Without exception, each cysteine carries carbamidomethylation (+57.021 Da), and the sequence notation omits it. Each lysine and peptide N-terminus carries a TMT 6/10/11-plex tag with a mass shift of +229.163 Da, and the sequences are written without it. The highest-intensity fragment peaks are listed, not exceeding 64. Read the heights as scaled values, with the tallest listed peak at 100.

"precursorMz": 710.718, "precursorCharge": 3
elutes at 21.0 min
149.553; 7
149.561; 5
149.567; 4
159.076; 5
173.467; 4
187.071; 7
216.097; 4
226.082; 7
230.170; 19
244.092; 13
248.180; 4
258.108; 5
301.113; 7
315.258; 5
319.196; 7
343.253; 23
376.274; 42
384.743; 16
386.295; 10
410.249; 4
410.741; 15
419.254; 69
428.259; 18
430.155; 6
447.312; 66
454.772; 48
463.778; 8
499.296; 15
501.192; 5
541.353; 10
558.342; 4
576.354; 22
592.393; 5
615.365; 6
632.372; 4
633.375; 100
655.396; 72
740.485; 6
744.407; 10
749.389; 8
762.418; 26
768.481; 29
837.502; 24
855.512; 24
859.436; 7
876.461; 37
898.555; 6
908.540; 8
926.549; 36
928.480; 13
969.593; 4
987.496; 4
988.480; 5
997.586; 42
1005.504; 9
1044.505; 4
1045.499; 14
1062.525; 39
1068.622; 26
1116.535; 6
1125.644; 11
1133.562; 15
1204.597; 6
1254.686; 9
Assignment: LPTNLSAAAGENEGEAK
Certainty: confident
Alternatives: none close
PTMs: only the fixed ones; Calculated monoisotopic mass: 2129.1370 Da; Matched intensity: 76%; From protein: Guanine nucleotide-exchange factor SEC12 (CTHT_0024240, G0S5B7); Position in protein: 300-316
Labelled peaks:
- 159.076: int SA
- 187.071: int GE
- 216.097: int TN
- 226.082: int EN-18
- 230.170: tag ion
- 244.092: int EN
- 258.108: int AGE
- 301.113: int GEN
- 315.258: a1
- 343.253: b1
- 376.274: y1
- 430.155: int GENE
- 447.312: y2
- 541.353: b3
- 558.342: y3-18
- 576.354: y3
- 615.365: y4-18
- 633.375: y4
- 655.396: b4
- 740.485: a5
- 744.407: y5-18
- 762.418: y5
- 768.481: b5
- 837.502: b6-18
- 855.512: b6
- 859.436: y6-17
- 876.461: y6
- 898.555: a7
- 908.540: b7-18
- 926.549: b7
- 969.593: a8
- 987.496: y7-18
- 988.480: y7-17
- 997.586: b8
- 1005.504: y7
- 1044.505: y8-18
- 1045.499: y8-17
- 1062.525: y8
- 1068.622: b9
- 1116.535: y9-17
- 1125.644: b10
- 1133.562: y9
- 1204.597: y10
- 1254.686: b11

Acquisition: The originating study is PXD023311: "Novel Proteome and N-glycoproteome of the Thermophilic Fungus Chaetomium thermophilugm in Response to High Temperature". Organism: Thermochaetoides thermophila. Experimental condition: strain: CGMCC 3.17990; material: mycelium; medium: CCM medium; time: 3 days growth; temperature: 30, 50 and 55 °C mixed in one TMT set; fraction: 11. Digested with trypsin. Spectra were recorded on Q Exactive Plus using HCD fragmentation.